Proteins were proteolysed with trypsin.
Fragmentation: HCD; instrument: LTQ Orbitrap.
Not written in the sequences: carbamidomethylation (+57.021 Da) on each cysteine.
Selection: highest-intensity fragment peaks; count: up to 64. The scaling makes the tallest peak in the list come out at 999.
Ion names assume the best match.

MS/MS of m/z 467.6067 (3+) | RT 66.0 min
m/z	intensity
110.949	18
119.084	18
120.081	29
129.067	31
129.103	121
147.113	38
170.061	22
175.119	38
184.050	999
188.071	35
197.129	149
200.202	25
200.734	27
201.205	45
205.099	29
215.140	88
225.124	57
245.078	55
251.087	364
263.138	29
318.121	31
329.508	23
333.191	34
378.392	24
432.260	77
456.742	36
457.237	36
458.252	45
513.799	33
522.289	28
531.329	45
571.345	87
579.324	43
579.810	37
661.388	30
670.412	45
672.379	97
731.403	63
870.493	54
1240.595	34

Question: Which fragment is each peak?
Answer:
y1 +R 175.12
y3 +SA 333.19
y4 +V 432.26
y5 +V 531.33
y7 +AE 731.40
b4 458.25
b5 +I 571.35
b6 +V 670.41
b8 +AE 870.49

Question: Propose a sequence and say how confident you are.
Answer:
- RLGMIVAEVVSAR | 99%

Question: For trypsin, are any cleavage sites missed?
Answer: 1 altogether: after R1.

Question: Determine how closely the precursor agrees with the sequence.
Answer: The error is +0.9 ppm, given a calculated m/z of 467.6063.

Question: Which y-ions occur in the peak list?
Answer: y1, y3, y4, y5 and y7.

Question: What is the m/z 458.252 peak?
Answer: The peak at m/z 458.252 is b4: the first 4 residues (RLGM), charge 1+.